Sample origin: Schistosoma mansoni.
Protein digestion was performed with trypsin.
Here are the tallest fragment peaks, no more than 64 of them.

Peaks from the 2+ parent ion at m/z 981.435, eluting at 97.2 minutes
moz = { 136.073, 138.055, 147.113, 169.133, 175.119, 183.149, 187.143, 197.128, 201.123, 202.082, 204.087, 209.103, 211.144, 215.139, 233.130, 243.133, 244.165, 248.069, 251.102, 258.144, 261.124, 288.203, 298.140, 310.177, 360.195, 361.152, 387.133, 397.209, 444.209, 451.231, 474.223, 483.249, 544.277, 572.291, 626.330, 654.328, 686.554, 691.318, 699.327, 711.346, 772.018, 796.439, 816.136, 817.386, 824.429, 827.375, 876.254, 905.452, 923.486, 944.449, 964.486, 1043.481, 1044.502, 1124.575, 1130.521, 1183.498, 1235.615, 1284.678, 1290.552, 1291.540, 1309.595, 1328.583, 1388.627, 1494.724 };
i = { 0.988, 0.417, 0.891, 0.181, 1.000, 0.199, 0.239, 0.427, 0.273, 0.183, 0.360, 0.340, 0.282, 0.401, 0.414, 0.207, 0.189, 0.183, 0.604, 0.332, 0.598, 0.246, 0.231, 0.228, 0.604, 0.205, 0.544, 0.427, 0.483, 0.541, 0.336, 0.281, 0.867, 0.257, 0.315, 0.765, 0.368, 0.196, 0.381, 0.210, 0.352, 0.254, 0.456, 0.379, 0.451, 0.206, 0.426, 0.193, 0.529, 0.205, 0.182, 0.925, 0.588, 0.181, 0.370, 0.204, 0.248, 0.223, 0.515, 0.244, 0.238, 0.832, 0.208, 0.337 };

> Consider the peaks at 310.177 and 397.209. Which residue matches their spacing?
A gap of 87.032 fits serine (S), residue mass 87.032.

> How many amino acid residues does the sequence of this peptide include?
It has 16 residues.

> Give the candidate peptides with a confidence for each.
1. LTSNQQC(+57.02)SPEC(+57.02)IFSYK 0.99

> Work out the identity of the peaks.
imm(Y) (136.07), y8 (1043.48), y1 (147.11), b5 (544.28), b6-H2O (654.33), internal PEC(+57.02) (387.13), y10 (1290.55), b2-H2O (197.13), y3 (397.21), b2 (215.14), y6 (817.39), y9 (1130.52), a2 (187.14), y2 (310.18)

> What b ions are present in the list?
b2 and b5.

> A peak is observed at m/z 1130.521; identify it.
The peak at m/z 1130.521 belongs to y9, i.e. the last 9 residues (SPECIFSYK), charge 1+.

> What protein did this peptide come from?
Putative microtubule-associated protein (A0A3Q0KMF1), residues 48 to 63; it is shared, with other genes numbering 1.

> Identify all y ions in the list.
y1, y2, y3, y6, y8, y9 and y10.